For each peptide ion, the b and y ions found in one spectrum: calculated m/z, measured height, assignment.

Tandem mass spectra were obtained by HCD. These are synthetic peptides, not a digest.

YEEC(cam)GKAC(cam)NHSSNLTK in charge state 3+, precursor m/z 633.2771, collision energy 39
147.1128 71 y1+
248.1605 68 y2+
293.1132 100 b2+
361.2445 21 y3+
422.1558 15 b3+
475.2875 7 y4+
562.3195 23 y5+
566.2642 12 y10++
649.3515 50 y6+
658.8224 15 y12++
738.8378 13 y13++
769.2933 7 b13++
786.4105 17 y7+
838.3400 6 b7+
900.4534 10 y8+
1060.4840 10 y9+
1131.5211 24 y10+
1316.6376 6 y12+

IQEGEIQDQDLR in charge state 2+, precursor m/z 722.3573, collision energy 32
175.1190 12 y1+
242.1499 62 b2+
288.2030 60 y2+
371.1925 12 b3+
403.2299 7 y3+
428.2140 3 b4+
444.2327 1 y7++
531.2885 27 y4+
557.2566 7 b5+
646.3155 28 y5+
665.8153 2 y11++
670.3406 1 b6+
774.3741 45 y6+
887.4581 39 y7+
1016.5007 11 y8+
1073.5222 58 y9+
1202.5648 100 y10+
1330.6233 3 y11+

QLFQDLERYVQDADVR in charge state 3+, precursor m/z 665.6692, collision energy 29
175.1190 8 y1+
242.1499 13 b2+
274.1874 99 y2+
389.2183 10 b3+
460.2514 14 y4+
561.2885 10 y9++
575.2784 14 y5+
597.3011 1 b9++
625.8098 13 y10++
682.3519 31 y11++
703.3369 27 y6+
739.8654 56 y12++
802.4053 5 y7+
803.8947 47 y13++
877.4288 100 y14++
965.4687 3 y8+

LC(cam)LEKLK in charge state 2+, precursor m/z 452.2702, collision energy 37
147.1128 40 y1+
260.1969 53 y2+
274.1220 100 b2+
315.7129 2 y5++
387.2061 15 b3+
388.2918 57 y3+
395.7282 21 y6++
516.2487 3 b4+
517.3344 42 y4+
630.4185 70 y5+
644.3436 36 b5+
757.4277 3 b6+
790.4492 58 y6+

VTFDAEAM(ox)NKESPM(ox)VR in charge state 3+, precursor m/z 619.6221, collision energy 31
175.1190 6 y1+
201.1234 38 b2+
488.7477 3 y8++
518.2755 10 y4+
562.2654 7 y9++
597.7839 21 y10++
605.3076 15 y5+
662.3052 16 y11++
697.8238 45 y12++
734.3502 22 y6+
755.3372 57 y13++
828.8715 100 y14++
862.4451 10 y7+
879.3953 40 y15++
976.4880 10 y8+
1123.5088 1 b10+
1194.5605 2 y10+

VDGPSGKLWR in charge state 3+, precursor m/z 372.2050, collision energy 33
175.1190 56 y1+
215.1026 6 b2+
330.2030 3 y5++
361.1983 23 y2+
373.7190 11 y6++
422.2454 44 y7++
450.7561 40 y8++
474.2823 35 y3+
508.2696 15 y9++
602.3773 16 y4+
659.3987 64 y5+
746.4308 100 y6+
843.4835 11 y7+

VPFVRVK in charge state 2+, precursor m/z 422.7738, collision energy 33
147.1128 6 y1+
197.1284 5 b2+
246.1812 1 y2+
324.7132 3 y5++
344.1969 2 b3+
373.2396 100 y6++
402.2823 5 y3+
501.3507 40 y4+
599.3664 3 b5+
648.4191 87 y5+
745.4719 35 y6+

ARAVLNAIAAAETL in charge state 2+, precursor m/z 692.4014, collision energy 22
132.1019 5 y1+
233.1496 75 y2+
362.1922 22 y3+
405.2532 5 b8++
433.2293 16 y4+
440.7718 25 b9++
476.2903 73 b10++
504.2664 22 y5+
511.3351 6 b5+
511.8089 58 b11++
575.3035 24 y6+
576.3302 78 b12++
625.3780 9 b6+
626.8541 100 b13++
688.3876 6 y7+
696.4152 7 b7+
809.4992 53 b8+
880.5363 47 b9+
951.5734 47 b10+
1022.6105 37 b11+
1151.6531 67 b12+

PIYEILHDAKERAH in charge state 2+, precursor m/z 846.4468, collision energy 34
156.0768 17 y1+
211.1441 68 b2+
227.1139 6 y2+
374.2074 37 b3+
383.2150 15 y3+
413.7119 5 y7++
482.2414 18 y8++
503.2500 100 b4+
512.2576 9 y4+
538.7834 9 y9++
595.3254 8 y10++
616.3341 34 b5+
640.3525 11 y5+
659.8467 7 y11++
711.3896 63 y6+
729.4182 13 b6+
733.3936 6 b12++
741.3784 33 y12++
768.9121 5 b13++
797.9205 7 y13++
826.4166 69 y7+
866.4771 5 b7+
963.4755 86 y8+
981.5040 8 b8+
1076.5596 68 y9+
1189.6437 25 y10+
1318.6863 17 y11+
1481.7495 19 y12+

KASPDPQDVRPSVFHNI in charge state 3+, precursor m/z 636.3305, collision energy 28
132.1019 4 y1+
200.1394 28 b2+
246.1448 29 y2+
287.1714 20 b3+
383.2037 23 y3+
485.2669 2 y8++
499.2511 49 b5+
530.2722 7 y4+
534.8011 94 y9++
547.7831 5 b10++
639.8255 27 b12++
656.3439 1 y11++
689.3597 12 b13++
704.8702 100 y12++
724.3624 1 b7+
762.3837 6 y13++
762.8939 67 b14++
810.9101 41 y14++
813.4254 7 y7+
831.4233 38 b15++
839.3893 49 b8+
854.4261 41 y15++
888.4448 2 b16++
889.9446 26 y16++
969.5265 2 y8+
1068.5948 4 y9+
1183.6218 2 y10+